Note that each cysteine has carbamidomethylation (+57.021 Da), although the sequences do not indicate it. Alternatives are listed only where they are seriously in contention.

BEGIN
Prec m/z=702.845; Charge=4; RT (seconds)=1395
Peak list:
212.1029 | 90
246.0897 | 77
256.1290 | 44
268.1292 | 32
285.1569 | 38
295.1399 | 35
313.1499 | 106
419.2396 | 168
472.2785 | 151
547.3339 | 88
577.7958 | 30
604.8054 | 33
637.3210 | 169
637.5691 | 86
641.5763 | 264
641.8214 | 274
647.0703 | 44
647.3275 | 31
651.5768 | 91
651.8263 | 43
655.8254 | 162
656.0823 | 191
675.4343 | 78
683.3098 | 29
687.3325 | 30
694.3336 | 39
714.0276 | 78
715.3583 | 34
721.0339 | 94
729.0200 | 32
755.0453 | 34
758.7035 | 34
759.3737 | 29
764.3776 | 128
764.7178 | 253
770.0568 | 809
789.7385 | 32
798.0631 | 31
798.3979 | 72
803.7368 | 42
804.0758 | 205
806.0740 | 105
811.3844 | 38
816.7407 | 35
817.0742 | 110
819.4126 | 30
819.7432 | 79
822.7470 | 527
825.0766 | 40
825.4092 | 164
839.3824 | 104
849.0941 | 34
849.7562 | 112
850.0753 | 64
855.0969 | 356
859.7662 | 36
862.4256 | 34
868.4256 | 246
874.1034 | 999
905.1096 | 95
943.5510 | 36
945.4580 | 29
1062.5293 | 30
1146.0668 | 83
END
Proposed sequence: GMGPGTPAGYGRGREEYEGPNKKPRF (prob. 90%)
Modified residues: none
Protein: Splicing factor, proline- and glutamine-rich (SFPQ, P23246)
Residues: 682-707
Matched peaks: internal PN (212.1029), b3 (246.0897), internal PGT (256.1290), internal GPGT (313.1499), y3 (419.2396), y8++ (472.2785), y4 (547.3339), y23++++ (641.5763), y23++++ 13C (641.8214), y24++++ (655.8254), y24++++ 13C (656.0823), y5 (675.4343), y18+++ (714.0276), y20+++ (770.0568), y21+++ (803.7368), y22+++ (822.7470), y23+++ (855.0969), y24+++ (874.1034), y8 (943.5510), y20-NH3++ (1146.0668)

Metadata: The sample is from Homo sapiens. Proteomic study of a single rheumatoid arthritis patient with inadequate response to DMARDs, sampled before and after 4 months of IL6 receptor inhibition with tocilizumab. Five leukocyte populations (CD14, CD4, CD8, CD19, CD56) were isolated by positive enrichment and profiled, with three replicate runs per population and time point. Sample details: clinical group: rheumatoid arthritis; material: CD14+ monocytes; method: LC-MS/MS Q Exactive. Fragmentation = HCD.